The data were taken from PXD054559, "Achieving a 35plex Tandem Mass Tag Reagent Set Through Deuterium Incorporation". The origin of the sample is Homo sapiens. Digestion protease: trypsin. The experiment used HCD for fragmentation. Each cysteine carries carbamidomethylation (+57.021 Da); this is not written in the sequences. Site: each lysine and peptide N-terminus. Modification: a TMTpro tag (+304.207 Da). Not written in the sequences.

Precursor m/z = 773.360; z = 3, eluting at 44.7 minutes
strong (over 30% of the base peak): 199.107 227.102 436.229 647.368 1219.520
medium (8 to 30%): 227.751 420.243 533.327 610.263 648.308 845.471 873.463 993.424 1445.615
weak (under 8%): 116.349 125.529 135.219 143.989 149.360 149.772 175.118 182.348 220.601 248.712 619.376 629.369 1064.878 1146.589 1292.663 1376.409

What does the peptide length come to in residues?
The peptide is 18 residues long.

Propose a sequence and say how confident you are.
  DLNPEPEPESEEPDGGFR, 99%

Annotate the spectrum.
647.368: b3+; 199.107: int(PE-CO); 227.102: int(PE); 1219.520: y11+; 436.229: y4+; 1445.615: y13+; 873.463: b5+; 648.308: y6+; 420.243: b1+; 993.424: y9+; 533.327: b2+; 845.471: a5+; 610.263: y11++; 619.376: a3+; 175.118: y1+